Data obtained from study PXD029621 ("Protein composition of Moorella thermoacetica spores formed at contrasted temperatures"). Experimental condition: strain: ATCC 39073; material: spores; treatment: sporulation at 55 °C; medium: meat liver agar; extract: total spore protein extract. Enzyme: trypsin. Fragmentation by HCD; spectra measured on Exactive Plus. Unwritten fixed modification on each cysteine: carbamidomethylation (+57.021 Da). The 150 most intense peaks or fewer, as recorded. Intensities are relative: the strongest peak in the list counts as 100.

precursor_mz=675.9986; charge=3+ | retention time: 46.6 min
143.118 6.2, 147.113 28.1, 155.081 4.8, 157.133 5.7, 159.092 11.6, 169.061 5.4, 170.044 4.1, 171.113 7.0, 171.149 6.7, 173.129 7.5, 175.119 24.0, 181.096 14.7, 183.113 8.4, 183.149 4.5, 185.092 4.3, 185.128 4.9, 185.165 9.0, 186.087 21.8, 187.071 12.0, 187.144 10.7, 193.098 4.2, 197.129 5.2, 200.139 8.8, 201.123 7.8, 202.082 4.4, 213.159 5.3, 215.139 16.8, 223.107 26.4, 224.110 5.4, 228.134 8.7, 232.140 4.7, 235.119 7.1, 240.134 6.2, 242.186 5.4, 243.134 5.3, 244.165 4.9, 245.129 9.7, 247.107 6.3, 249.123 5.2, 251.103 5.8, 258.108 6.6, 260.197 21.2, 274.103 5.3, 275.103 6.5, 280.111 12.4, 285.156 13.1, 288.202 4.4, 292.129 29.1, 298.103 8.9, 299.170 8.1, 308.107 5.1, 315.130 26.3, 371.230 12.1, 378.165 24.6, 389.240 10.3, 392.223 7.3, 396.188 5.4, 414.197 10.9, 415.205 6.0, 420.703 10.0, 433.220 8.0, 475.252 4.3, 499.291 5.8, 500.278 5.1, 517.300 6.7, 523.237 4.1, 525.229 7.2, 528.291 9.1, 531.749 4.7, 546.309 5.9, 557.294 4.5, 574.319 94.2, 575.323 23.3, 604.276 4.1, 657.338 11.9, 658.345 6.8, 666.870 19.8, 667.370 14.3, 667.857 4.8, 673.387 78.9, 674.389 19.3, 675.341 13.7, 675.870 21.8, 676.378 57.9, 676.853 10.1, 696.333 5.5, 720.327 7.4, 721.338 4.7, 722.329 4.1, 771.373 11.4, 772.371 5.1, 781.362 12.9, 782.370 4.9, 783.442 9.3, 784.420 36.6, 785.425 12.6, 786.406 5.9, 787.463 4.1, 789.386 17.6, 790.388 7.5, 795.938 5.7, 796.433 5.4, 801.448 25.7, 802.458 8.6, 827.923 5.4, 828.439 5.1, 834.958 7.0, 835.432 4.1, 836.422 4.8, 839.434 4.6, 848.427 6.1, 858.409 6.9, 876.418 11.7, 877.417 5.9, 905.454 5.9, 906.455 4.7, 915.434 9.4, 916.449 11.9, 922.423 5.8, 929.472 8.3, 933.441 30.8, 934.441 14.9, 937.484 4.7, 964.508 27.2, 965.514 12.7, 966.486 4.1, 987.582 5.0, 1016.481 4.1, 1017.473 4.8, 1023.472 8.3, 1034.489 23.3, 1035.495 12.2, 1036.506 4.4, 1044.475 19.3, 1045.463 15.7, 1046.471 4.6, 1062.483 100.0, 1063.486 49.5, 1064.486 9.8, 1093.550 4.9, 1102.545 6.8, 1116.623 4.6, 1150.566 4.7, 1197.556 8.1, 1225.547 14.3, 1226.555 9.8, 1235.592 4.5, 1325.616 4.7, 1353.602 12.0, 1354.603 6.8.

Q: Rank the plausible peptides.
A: EFRLENSGEYQVGQEIK, probability 99%

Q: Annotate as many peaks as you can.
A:
147.113 → y1
169.061 → internal-GE-H2O
186.087 → internal-GQ
187.071 → internal-GE
200.139 → internal-QV-CO
202.082 → internal-NS
215.139 → internal-LE-CO
228.134 → internal-QV
242.186 → y2-H2O
243.134 → internal-LE
249.123 → a2
258.108 → internal-QE
260.197 → y2
274.103 → internal-SGE
285.156 → internal-QVG
292.129 → internal-YQ
315.130 → internal-GQE
371.230 → y3-H2O
389.240 → y3
392.223 → y7-H2O++
414.197 → internal-VGQE
433.220 → b3
499.291 → y4-H2O
517.300 → y4
523.237 → b9-NH3++
528.291 → b4-H2O
531.749 → b9++
557.294 → y5-NH3
574.319 → y5
575.323 → y5 M+1
604.276 → b10-H2O++
657.338 → b5-H2O
658.345 → b5-H2O M+1
673.387 → y6
674.389 → y6 M+1
771.373 → b6-H2O
772.371 → b6-H2O M+1
783.442 → y7-H2O
784.420 → y7-NH3
785.425 → y7-NH3 M+1
789.386 → b6
790.388 → b6 M+1
801.448 → y7
802.458 → y7 M+1
848.427 → a7
858.409 → b7-H2O
876.418 → b7
877.417 → b7 M+1
915.434 → b8-H2O
933.441 → b8
934.441 → b8 M+1
964.508 → y8
965.514 → y8 M+1
1034.489 → a9
1035.495 → a9 M+1
1036.506 → a9 M+2
1044.475 → b9-H2O
1045.463 → b9-NH3
1046.471 → b9-NH3 M+1
1062.483 → b9
1063.486 → b9 M+1
1064.486 → b9 M+2
1093.550 → y9
1150.566 → y10
1197.556 → a10
1225.547 → b10
1226.555 → b10 M+1
1325.616 → a11
1353.602 → b11
1354.603 → b11 M+1

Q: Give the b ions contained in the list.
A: b3, b6, b7, b8, b9, b10 and b11.

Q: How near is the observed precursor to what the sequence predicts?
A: Against the calculated m/z of 676.0007, the error is -3.1 ppm.

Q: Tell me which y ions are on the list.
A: y1, y2, y3, y4, y5, y6, y7, y8, y9 and y10.

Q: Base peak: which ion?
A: That's b9 at m/z 1062.483, in other words the first 9 residues (EFRLENSGE), charge 1+.